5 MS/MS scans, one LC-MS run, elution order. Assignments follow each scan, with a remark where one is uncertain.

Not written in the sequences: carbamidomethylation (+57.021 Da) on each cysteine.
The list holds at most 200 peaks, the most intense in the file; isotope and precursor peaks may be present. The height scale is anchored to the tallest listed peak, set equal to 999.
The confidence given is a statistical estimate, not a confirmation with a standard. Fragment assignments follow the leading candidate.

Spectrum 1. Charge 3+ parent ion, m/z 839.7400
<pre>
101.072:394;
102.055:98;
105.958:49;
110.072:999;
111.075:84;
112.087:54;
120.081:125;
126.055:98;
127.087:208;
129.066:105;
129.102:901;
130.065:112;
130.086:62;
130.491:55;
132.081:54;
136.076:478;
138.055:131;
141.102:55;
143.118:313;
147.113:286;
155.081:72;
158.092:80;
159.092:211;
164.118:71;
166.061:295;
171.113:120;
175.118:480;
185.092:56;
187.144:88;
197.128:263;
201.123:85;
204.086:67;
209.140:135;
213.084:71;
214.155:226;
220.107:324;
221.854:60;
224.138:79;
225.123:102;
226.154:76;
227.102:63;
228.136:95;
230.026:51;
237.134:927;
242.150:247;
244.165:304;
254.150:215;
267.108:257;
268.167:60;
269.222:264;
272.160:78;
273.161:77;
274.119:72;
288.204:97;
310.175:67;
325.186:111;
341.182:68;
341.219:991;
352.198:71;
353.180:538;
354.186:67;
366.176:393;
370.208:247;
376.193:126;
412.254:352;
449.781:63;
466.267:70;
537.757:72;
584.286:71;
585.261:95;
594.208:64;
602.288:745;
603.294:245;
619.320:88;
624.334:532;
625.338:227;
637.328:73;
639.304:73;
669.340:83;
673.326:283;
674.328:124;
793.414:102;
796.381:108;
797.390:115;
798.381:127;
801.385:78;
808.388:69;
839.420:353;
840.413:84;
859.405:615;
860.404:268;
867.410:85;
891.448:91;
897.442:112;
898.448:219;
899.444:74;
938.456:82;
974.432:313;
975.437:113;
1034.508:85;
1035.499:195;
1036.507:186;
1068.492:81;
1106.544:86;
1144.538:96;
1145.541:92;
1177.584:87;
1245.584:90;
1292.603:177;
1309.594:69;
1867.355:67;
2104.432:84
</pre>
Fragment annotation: {"175.118": "y1 +R", "376.193": "y3 +SN", "602.288": "y5 +PE", "673.326": "y6 +A", "859.405": "y7 +W", "974.432": "y8 +D", "1144.538": "y10 +GI", "1245.584": "y11 +T", "237.134": "b2 +VH", "366.176": "b3 +E", "158.092": "y1-NH3", "585.261": "y5-NH3", "209.140": "a2", "254.150": "internal TGI-H2O", "272.160": "internal TGI", "101.072": "imm Q", "102.055": "imm E", "110.072": "imm H", "112.087": "imm R-NH3", "159.092": "imm W", "111.075": "imm H isotope", "603.294": "y5 isotope", "674.328": "y6 isotope", "860.404": "y7 isotope", "975.437": "y8 isotope", "1145.541": "y10 isotope"}
First choice: VHELKEHN[+0.9840]GQVTGIDWAPESNR
P(correct): 75%
Lower-ranked matches: VHELKEHNGQ[+0.9840]VTGIDWAPESNR - 10%
Too few site-determining ions to place the modification firmly.

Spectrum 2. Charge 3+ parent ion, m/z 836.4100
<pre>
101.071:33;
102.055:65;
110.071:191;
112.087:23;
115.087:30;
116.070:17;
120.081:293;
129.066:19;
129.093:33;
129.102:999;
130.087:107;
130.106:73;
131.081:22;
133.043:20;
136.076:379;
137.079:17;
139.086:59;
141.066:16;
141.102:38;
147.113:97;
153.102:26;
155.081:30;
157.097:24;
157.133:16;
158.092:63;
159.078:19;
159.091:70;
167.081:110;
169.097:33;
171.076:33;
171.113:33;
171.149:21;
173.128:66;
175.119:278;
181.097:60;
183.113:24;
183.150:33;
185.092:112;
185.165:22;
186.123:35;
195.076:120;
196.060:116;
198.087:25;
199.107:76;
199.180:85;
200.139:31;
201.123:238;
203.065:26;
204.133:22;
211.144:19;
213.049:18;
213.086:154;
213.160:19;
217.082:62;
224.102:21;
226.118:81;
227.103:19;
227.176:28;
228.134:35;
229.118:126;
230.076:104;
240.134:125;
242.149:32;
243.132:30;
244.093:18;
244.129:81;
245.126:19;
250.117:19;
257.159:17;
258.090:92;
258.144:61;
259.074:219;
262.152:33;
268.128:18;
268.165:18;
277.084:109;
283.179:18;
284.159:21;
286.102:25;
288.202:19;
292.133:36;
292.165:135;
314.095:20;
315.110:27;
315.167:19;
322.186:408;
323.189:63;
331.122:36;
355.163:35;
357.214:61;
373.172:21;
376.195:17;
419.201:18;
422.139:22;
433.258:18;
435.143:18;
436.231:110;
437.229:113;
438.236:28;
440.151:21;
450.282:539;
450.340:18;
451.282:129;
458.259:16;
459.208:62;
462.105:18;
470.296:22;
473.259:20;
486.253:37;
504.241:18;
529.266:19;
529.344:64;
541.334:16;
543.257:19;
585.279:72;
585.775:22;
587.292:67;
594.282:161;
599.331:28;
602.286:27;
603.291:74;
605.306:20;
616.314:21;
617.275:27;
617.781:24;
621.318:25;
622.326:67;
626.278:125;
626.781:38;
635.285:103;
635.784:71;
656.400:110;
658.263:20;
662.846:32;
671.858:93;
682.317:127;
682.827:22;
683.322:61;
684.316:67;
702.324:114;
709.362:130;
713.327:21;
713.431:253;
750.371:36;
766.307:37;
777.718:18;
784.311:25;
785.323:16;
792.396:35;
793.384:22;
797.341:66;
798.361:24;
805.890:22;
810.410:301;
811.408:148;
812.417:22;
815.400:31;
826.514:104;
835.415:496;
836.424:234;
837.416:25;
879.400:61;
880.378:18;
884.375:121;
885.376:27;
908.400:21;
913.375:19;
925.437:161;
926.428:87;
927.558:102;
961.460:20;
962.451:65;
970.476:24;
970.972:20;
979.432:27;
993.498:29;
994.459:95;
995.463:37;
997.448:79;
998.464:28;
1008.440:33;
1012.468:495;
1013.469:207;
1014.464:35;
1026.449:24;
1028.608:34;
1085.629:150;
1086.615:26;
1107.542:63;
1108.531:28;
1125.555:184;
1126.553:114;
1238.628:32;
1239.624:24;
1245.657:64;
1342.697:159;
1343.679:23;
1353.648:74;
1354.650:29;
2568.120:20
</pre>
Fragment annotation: {"147.113": "y1 +K", "450.282": "y3 +FR", "622.326": "y5 +GD", "709.362": "y6 +S", "810.410": "y7 +T", "925.437": "y8 +D", "1012.468": "y9 +S", "1125.555": "y10 +I", "1238.628": "y11 +I", "970.476": "y17^2", "277.084": "b2 +EM[+15.9949]", "440.151": "b3 +Y", "784.311": "b6 +KTD", "1026.449": "b8 +LE", "635.285": "b10^2 +KD", "129.102": "y1-H2O", "130.087": "y1-NH3", "433.258": "y3-NH3", "605.306": "y5-NH3", "792.396": "y7-H2O", "793.384": "y7-NH3", "908.400": "y8-NH3", "994.459": "y9-H2O", "1107.542": "y10-H2O", "1108.531": "y10-NH3", "213.086": "b2-CH4SO", "259.074": "b2-H2O", "422.139": "b3-H2O", "504.241": "b4-CH4SO", "766.307": "b6-H2O", "879.400": "b7-H2O", "880.378": "b7-NH3", "962.451": "b8-CH4SO", "1008.440": "b8-H2O", "626.278": "b10-H2O^2", "682.827": "b11-H2O^2", "102.055": "a1", "355.163": "internal EKD-H2O", "357.214": "internal KDI", "373.172": "internal EKD", "419.201": "internal DFR", "458.259": "internal KTDL", "459.208": "internal TDLE", "470.296": "internal KDII", "486.253": "internal DLEK", "112.087": "imm R-NH3", "120.081": "imm F", "136.076": "imm Y", "130.106": "y1-H2O isotope", "137.079": "imm Y isotope", "451.282": "y3 isotope", "626.781": "b10-H2O^2 isotope", "635.784": "b10^2 isotope", "811.408": "y7 isotope", "812.417": "y7 2nd isotope", "970.972": "y17^2 isotope", "995.463": "y9-H2O isotope", "1013.469": "y9 isotope", "1014.464": "y9 2nd isotope", "1126.553": "y10 isotope", "1239.624": "y11 isotope"}
First choice: EM[+15.9949]YKTDLEKDIISDTSGDFRK
P(correct): 90%

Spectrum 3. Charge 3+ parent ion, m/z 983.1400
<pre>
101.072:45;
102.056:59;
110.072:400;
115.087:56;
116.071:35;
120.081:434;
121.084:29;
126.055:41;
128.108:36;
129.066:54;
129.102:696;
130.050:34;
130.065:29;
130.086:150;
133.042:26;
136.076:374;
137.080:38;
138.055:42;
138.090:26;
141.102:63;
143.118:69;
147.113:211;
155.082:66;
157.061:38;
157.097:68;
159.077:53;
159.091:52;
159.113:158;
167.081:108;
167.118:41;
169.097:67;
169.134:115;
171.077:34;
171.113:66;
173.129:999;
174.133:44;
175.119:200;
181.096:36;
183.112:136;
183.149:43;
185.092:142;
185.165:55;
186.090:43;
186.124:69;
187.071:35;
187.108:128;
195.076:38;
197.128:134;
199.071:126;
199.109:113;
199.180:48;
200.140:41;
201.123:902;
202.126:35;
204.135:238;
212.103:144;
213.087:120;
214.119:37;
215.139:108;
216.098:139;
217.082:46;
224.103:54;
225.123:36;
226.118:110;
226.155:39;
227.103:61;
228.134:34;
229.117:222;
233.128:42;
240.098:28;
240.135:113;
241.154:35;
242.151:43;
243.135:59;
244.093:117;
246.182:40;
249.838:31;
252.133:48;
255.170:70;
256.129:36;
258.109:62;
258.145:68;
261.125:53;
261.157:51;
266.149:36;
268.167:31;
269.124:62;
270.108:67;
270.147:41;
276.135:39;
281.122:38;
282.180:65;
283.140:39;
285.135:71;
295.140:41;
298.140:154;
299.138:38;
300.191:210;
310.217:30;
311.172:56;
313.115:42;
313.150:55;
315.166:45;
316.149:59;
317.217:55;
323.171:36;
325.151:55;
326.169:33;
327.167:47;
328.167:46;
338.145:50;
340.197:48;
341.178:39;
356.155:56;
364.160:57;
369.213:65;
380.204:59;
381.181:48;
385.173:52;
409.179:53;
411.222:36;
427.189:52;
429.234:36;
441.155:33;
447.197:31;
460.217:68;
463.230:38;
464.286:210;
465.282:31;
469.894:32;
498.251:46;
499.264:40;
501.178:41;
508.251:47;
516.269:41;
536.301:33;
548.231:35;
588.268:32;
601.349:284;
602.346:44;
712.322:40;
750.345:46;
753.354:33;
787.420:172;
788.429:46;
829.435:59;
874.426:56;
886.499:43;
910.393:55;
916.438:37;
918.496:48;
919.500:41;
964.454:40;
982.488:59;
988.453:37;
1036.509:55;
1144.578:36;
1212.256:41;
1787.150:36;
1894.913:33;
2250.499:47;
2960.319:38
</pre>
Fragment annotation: {"147.113": "y1 +K", "204.135": "y2 +G", "317.217": "y3 +L", "159.113": "y3^2", "464.286": "y4 +F", "601.349": "y5 +H", "787.420": "y6 +W", "886.499": "y7 +V", "201.123": "b2 +SL", "300.191": "b3 +V", "429.234": "b4 +E", "516.269": "b5 +S", "129.102": "y1-H2O", "130.086": "y1-NH3", "186.124": "y2-H2O", "187.108": "y2-NH3", "499.264": "y8-NH3^2", "183.112": "b2-H2O", "282.180": "b3-H2O", "411.222": "b4-H2O", "498.251": "b5-H2O", "173.129": "a2", "143.118": "internal LG-CO", "157.097": "internal SP-CO", "167.081": "internal SP-H2O", "171.113": "internal LG", "185.092": "internal SP", "199.071": "internal ES-H2O", "200.140": "internal QV-CO", "212.103": "internal PN", "216.098": "internal NE-CO", "217.082": "internal ES", "228.134": "internal QV", "229.117": "internal VE", "240.098": "internal EQ-H2O", "240.135": "internal KE-H2O", "244.093": "internal NE", "258.109": "internal EQ", "258.145": "internal KE", "285.135": "internal HF", "298.140": "internal VES-H2O", "316.149": "internal VES", "340.197": "internal PNK", "101.072": "imm Q", "102.056": "imm E", "110.072": "imm H", "120.081": "imm F", "159.091": "imm W", "121.084": "imm F isotope", "174.133": "a2 isotope", "202.126": "b2 isotope", "788.429": "y6 isotope"}
First choice: SLVESVSSSPNKESNEEEQVWHFLGK with an M+1 precursor
P(correct): 40%
Lower-ranked matches: SLVESVSSSPN[+0.9840]KESNEEEQVWHFLGK - 20%; SLVESVSSSPNKESN[+0.9840]EEEQVWHFLGK - 15%; SLVESVSSSPNKESNEEEQ[+0.9840]VWHFLGK - 10%

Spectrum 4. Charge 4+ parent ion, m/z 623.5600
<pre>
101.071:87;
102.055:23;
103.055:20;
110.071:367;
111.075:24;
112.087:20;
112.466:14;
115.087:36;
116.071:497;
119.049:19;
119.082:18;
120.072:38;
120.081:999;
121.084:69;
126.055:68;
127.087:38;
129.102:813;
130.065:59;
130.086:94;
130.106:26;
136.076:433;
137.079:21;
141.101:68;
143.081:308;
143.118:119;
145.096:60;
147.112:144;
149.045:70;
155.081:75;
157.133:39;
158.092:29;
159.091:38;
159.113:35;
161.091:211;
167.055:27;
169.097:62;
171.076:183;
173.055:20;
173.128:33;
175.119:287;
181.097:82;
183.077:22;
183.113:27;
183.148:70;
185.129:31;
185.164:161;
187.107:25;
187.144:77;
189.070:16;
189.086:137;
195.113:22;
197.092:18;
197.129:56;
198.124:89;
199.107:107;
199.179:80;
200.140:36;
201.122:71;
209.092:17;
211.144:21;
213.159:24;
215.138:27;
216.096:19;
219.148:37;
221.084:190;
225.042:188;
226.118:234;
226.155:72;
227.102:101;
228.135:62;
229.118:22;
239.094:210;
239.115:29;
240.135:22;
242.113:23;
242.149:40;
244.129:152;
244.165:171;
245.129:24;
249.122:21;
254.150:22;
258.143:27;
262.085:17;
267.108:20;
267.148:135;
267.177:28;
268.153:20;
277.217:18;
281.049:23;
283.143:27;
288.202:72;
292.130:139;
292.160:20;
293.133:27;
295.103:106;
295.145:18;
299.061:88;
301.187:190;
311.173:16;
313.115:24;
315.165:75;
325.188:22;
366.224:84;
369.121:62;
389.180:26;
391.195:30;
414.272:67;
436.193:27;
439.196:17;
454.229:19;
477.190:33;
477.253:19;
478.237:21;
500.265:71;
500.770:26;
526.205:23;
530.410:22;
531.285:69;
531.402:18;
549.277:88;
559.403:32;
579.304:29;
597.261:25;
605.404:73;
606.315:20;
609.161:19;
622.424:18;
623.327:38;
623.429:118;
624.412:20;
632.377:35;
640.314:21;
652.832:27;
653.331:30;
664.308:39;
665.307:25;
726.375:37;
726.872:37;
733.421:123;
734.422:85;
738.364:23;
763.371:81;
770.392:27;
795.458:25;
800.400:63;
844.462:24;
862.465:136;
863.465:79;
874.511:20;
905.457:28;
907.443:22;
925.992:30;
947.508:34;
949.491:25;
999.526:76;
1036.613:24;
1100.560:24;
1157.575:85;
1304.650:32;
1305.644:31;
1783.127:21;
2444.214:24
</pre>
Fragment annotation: {"147.112": "y1 +K", "244.165": "y2 +P", "301.187": "y3 +G", "414.272": "y4 +L", "632.377": "y6 +AF", "733.421": "y7 +T", "862.465": "y8 +E", "999.526": "y9 +H", "500.265": "y9^2", "1100.560": "y10 +T", "1157.575": "y11 +G", "579.304": "y11^2", "1304.650": "y12 +F", "652.832": "y12^2", "726.375": "y13^2 +F", "189.086": "b2 +ST", "129.102": "y1-H2O", "130.086": "y1-NH3", "226.155": "y2-H2O", "844.462": "y8-H2O", "171.076": "b2-H2O", "242.113": "b3-H2O", "389.180": "b7-NH3^2", "161.091": "a2", "315.165": "internal AN[+0.9840]K", "391.195": "internal YQV", "439.196": "internal HETA", "101.071": "imm Q", "102.055": "imm E", "110.071": "imm H", "120.081": "imm F", "136.076": "imm Y", "111.075": "imm H isotope", "121.084": "imm F isotope", "130.106": "y1-H2O isotope", "137.079": "imm Y isotope", "500.770": "y9^2 isotope", "653.331": "y12^2 isotope", "726.872": "y13^2 isotope", "734.422": "y7 isotope", "863.465": "y8 isotope", "1305.644": "y12 isotope"}
First choice: STAN[+0.9840]KYQVFFFGTHETAFLGPK
P(correct): 45%
Lower-ranked matches: STANKYQ[+0.9840]VFFFGTHETAFLGPK - 40%; STANKYQVFFFGTHETAFLGPK with an M+1 precursor - 10%

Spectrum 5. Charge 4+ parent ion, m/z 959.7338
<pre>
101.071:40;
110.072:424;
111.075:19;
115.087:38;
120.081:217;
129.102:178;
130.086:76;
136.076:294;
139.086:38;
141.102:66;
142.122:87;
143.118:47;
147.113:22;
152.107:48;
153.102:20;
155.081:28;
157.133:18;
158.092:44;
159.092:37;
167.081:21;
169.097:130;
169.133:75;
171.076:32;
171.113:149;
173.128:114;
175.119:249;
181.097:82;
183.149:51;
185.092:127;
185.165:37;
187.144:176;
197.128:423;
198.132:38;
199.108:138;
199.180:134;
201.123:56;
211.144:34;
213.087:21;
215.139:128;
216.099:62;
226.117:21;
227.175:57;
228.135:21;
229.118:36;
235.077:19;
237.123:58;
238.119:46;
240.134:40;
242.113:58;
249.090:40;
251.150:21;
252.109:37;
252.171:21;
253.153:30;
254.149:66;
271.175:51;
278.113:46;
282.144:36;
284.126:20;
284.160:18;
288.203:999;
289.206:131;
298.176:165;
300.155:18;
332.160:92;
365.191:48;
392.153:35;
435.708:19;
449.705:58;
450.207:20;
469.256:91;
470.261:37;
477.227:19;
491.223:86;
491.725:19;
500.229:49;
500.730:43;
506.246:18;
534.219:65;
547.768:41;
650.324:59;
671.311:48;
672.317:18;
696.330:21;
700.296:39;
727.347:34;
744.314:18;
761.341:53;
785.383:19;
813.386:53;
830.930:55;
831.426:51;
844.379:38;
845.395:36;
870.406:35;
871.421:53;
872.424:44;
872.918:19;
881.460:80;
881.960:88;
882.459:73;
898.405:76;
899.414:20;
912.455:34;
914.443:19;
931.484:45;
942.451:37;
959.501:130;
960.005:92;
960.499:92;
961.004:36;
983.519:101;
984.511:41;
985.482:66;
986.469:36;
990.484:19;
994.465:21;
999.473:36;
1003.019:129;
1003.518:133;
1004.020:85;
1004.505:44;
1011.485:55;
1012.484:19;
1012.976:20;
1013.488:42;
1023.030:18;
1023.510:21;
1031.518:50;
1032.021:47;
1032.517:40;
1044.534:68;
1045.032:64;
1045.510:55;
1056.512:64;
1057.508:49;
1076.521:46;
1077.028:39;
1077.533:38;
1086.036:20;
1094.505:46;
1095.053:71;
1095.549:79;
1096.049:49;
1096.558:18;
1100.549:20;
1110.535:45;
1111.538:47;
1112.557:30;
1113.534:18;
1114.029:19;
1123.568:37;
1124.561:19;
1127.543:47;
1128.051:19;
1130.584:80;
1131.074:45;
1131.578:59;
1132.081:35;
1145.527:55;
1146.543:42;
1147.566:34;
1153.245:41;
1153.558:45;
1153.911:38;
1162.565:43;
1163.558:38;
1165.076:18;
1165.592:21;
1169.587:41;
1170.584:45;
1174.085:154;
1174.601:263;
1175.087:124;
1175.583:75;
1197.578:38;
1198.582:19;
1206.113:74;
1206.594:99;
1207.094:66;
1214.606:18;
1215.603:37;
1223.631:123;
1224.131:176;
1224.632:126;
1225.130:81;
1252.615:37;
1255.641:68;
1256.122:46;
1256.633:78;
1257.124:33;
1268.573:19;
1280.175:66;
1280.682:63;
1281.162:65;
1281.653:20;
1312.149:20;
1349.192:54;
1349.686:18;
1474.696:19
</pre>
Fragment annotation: {"175.119": "y1 +R", "288.203": "y2 +L", "983.519": "y9", "1130.584": "y10 +F", "830.930": "y14^2", "881.460": "y15^2 +T", "1003.019": "y18^2 +SGV", "1162.565": "y21^2 +ATM[+15.9949]", "1206.113": "y22^2 +S", "1255.641": "y23^2 +V", "1312.149": "y24^2 +L", "215.139": "b2 +LT", "1076.521": "b10", "158.092": "y1-NH3", "271.175": "y2-NH3", "1153.558": "y21-H2O^2", "1174.085": "y22-CH4SO^2", "1197.578": "y22-NH3^2", "1223.631": "y23-CH4SO^2", "1280.175": "y24-CH4SO^2", "197.128": "b2-H2O", "298.176": "b3-H2O", "187.144": "a2", "155.081": "internal PG", "171.113": "internal TP-CO", "173.128": "internal VT-CO", "181.097": "internal TP-H2O", "199.108": "internal TP", "201.123": "internal VT", "228.135": "internal LN", "229.118": "internal DL", "249.090": "internal TM[+15.9949]", "251.150": "internal HL", "252.109": "internal NH", "282.144": "internal TTP-H2O", "300.155": "internal TTP", "365.191": "internal LNH", "534.219": "internal PTYGD", "101.071": "imm Q", "110.072": "imm H", "120.081": "imm F", "136.076": "imm Y", "111.075": "imm H isotope", "198.132": "b2-H2O isotope", "289.206": "y2 isotope", "831.426": "y14^2 isotope", "881.960": "y15^2 isotope", "882.459": "y15^2 2nd isotope", "1003.518": "y18^2 isotope", "1004.020": "y18^2 2nd isotope", "1077.533": "b10 isotope", "1131.578": "y10 isotope", "1224.131": "y23-CH4SO^2 isotope", "1224.632": "y23-CH4SO^2 2nd isotope", "1225.130": "y23-CH4SO^2 3rd isotope", "1280.682": "y24-CH4SO^2 isotope"}
First choice: LTTPTYGDLNHLVSATM[+15.9949]SGVTTCLRFPGQLNADLR
P(correct): 90%

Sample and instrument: The origin of the sample is Homo sapiens. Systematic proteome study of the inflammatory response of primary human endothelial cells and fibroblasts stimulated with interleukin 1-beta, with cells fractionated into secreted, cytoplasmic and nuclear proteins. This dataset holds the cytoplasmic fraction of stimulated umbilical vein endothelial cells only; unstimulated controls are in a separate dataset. Recorded for this sample: strain: HUVEC (primary human umbilical vein endothelial cells); material: endothelial cells; treatment: interleukin 1-beta; extract: cytoplasmic fraction; method: Q Exactive, data-dependent acquisition, label-free. enzyme=trypsin. The technique used to fragment the peptides was HCD.